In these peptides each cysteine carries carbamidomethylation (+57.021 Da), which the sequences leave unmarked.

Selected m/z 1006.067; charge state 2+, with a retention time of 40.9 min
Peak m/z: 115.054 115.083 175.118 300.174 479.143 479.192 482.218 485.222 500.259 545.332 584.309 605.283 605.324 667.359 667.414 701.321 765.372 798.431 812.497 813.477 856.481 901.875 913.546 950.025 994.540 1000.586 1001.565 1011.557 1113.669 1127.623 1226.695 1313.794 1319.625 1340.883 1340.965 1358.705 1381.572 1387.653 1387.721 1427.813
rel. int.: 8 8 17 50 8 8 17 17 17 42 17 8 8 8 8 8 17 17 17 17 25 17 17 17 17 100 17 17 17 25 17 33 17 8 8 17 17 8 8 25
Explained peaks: 175.118 (y1); 300.174 (b2); 545.332 (y5); 584.309 (b5); 798.431 (y16-NH3++); 812.497 (y8); 856.481 (y17++); 913.546 (y9); 994.540 (b9-NH3); 1000.586 (y10); 1011.557 (b9); 1113.669 (y11); 1313.794 (y13); 1427.813 (y14)
Candidate sequences:
#1 IWVGQNSLLSTPAVSAVIR	0.99
Mods: none
Intensity explained: 55%
Bond coverage: 9 of 18
Protein: phosphoglucomutase (alpha-D-glucose-1,6-bisphosphate-dependent) (CEY00_Acc31167, A0A2R6PBI3)
Residues: 87-105
Taxon: Actinidia chinensis
Residues the ladder does not order: I1-W2, V3-Q5, S7-L8, P12-V14, S15-I18

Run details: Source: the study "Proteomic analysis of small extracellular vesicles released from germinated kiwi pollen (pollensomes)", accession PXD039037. The biological source of the sample is Actinidia chinensis. Experimental condition: material: extracellular vesicles from pollen; treatment: germinated pollen; medium: germination medium (10% sucrose, boric acid, calcium nitrate). Protein digestion was performed with trypsin. The mass spectrometer was TripleTOF 6600.